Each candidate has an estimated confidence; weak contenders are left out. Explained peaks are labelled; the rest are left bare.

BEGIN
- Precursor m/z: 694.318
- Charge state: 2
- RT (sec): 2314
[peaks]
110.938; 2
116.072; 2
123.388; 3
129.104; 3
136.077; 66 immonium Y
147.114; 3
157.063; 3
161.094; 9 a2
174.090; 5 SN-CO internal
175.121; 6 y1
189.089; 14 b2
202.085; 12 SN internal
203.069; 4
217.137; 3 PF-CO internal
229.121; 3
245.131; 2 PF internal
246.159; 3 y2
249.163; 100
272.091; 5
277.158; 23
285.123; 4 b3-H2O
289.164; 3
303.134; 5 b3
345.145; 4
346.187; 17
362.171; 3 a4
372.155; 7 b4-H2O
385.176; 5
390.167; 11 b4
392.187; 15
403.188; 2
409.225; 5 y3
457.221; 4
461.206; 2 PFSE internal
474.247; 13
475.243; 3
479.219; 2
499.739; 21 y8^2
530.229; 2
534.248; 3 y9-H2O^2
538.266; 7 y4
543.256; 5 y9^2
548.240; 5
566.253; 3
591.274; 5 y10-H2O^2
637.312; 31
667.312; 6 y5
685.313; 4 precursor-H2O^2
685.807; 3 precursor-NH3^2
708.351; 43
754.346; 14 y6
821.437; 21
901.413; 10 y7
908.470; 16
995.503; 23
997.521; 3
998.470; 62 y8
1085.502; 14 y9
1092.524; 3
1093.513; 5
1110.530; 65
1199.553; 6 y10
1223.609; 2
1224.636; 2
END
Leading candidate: TSNSPFSEEYAR - 0.99
Chemical formula: C59H86N16O23 | Share of listed intensity explained: 42% | Bonds covered: 10 of 11 | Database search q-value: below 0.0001
Probably co-isolated: YIDSSLAYQGGGR (2+, m/z 693.84): b2 277.158, y3 289.164, y4 346.187, b3 392.187, y5 474.247, b4 479.219, b5 566.253, y6 637.312, y7 708.351, y8 821.437, y9 908.470, y10 995.503, y11 1110.530, y12 1223.609

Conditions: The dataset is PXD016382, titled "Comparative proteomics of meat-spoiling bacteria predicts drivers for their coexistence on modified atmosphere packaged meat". Conditions of this sample: material: bacterial cells; medium: meat simulation medium; time: exponential growth phase. The digest was prepared with trypsin. The spectra come from Q Exactive HF-X, and fragmentation was by HCD.